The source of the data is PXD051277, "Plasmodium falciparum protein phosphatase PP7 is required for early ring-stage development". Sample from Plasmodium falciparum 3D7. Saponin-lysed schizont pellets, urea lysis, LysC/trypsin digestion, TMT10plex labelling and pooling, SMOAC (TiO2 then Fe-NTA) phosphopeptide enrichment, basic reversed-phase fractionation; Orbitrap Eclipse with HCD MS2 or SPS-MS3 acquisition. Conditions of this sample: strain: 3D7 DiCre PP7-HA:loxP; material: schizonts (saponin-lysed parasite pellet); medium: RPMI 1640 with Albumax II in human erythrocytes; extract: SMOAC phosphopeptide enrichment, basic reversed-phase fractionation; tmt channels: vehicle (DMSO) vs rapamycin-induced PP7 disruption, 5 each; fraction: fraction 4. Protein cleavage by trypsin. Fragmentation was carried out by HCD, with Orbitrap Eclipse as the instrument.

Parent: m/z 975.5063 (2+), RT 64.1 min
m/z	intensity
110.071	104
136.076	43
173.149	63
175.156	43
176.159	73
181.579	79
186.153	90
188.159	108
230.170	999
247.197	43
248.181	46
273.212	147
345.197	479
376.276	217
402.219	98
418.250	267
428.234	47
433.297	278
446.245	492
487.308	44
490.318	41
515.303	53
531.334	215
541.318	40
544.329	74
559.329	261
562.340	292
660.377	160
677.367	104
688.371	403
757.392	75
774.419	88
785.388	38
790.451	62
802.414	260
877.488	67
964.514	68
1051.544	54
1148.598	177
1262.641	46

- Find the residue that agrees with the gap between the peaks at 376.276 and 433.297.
  A difference of 57.021 is observed; it matches glycine (G), residue mass 57.021.

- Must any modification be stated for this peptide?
  Yes, it carries a TMT 6/10/11-plex tag on the N-terminus and a TMT 6/10/11-plex tag on K14.

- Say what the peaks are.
  intact tag at 230.170, b1+ at 345.197, y1+ at 376.276, a2+ at 418.250, b2-H2O+ at 428.234, y2+ at 433.297, b2+ at 446.245, a3+ at 531.334, b3-H2O+ at 541.318, y3-H2O+ at 544.329, b3+ at 559.329, y3+ at 562.340, a4+ at 660.377, y4+ at 677.367, b4+ at 688.371, a5+ at 774.419, b5-NH3+ at 785.388, y5+ at 790.451, b5+ at 802.414, y6+ at 877.488, y7+ at 964.514, y8+ at 1051.544, y9+ at 1148.598, y10+ at 1262.641

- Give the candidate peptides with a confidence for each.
  #1 [TMT6plex]-DTLENPSSSLDEGK[TMT6plex] | 99%

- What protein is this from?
  Erythrocyte binding antigen-175 (PF3D7_0731500, Q8IBE8), residues 1041 to 1054.

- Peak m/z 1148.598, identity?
  The peak at m/z 1148.598 is assigned to y9+, which represents the last 9 residues (PSSSLDEGK), charge 1+.